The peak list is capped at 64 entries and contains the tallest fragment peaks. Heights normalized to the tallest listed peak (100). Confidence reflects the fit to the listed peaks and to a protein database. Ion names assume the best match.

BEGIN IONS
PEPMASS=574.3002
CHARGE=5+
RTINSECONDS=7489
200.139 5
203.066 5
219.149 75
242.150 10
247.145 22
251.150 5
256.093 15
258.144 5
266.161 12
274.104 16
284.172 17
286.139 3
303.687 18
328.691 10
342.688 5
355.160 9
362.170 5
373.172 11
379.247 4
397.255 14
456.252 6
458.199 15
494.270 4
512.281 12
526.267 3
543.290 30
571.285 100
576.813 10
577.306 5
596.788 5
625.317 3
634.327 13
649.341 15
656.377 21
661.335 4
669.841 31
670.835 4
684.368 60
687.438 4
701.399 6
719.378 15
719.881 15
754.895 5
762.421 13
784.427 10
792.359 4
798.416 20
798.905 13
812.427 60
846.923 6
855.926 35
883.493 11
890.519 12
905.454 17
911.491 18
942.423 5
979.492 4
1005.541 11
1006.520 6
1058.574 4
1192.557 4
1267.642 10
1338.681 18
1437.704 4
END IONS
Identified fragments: [(284.17, "y2 +HK"), (397.26, "y3 +L"), (512.28, "y4 +D"), (649.34, "y5 +H"), (762.42, "y6 +L"), (890.52, "y7 +K"), (1005.54, "y8 +D"), (576.81, "y9 2+ +F"), (1267.64, "y10 +D"), (634.33, "y10 2+"), (1338.68, "y11 +A"), (669.84, "y11 2+"), (719.38, "y12 2+ +V"), (754.90, "y13 2+ +A"), (798.42, "y14 2+ +S"), (855.93, "y15 2+ +D"), (905.45, "y16 2+ +V"), (458.20, "b4"), (571.29, "b5 +L"), (684.37, "b6 +L"), (342.69, "b6 2+"), (812.43, "b7 +Q"), (911.49, "b8 +V"), (456.25, "b8 2+"), (266.16, "y2-H2O"), (379.25, "y3-H2O"), (494.27, "y4-H2O"), (625.32, "y10-H2O 2+"), (661.34, "y11-NH3 2+"), (846.92, "y15-H2O 2+"), (543.29, "a5"), (656.38, "a6"), (784.43, "a7"), (883.49, "a8"), (203.07, "DS internal"), (219.15, "VF-CO internal"), (242.15, "LQ internal"), (247.15, "VF internal"), (251.15, "LH internal"), (256.09, "DSA-H2O internal"), (258.14, "SAV internal"), (274.10, "DSA internal"), (286.14, "VAD internal"), (362.17, "FVD internal"), (373.17, "VDSA internal"), (719.88, "y12 2+ isotope")]
Candidate: DREGLLQVFVDSAVADFDKLHDLHK, very strong
Formula: C128H199N35O40
Precursor error: +1.1 ppm
Share of listed intensity explained: 88%
Bonds covered: 20 of 24
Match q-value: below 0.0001
Protein match: Aspartate--tRNA(Asp/Asn) ligase (aspS1, Q8DSG3)

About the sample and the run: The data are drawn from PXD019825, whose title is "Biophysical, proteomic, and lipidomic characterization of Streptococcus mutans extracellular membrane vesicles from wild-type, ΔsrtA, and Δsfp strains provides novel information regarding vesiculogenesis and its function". The biological source of the sample is Streptococcus mutans serotype C. Conditions of this sample: material: cytoplasmic membrane; medium: Terleckyj defined medium; genotype: wild type. Cleaved with trypsin. Instrument | Q Exactive HF.